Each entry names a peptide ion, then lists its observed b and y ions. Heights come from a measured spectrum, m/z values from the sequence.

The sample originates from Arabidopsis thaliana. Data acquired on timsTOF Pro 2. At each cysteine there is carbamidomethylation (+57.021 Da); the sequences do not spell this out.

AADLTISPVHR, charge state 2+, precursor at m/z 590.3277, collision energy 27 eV
258.108 576 b3
371.193 324 b4
472.240 774 b5
508.299 562 y4
595.331 509 y5
672.356 628 b7
708.415 973 y6
809.463 999 y7
922.547 377 y8
1037.574 126 y9

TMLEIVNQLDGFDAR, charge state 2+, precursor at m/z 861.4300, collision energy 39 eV
246.156 690 y2
346.180 956 b3
361.183 783 y3
475.222 812 b4
565.273 992 y5
588.306 769 b5
680.300 999 y6
793.384 474 y7
921.442 560 y8
929.476 611 b8
1035.485 439 y9
1134.554 496 y10
1376.680 647 y12

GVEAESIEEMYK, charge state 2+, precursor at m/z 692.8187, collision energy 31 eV
310.176 450 y2
441.217 999 y3
570.259 660 y4
699.302 938 y5
812.386 278 y6
815.378 456 b8
899.418 623 y7
1028.460 611 y8
1099.498 475 y9
1228.540 487 y10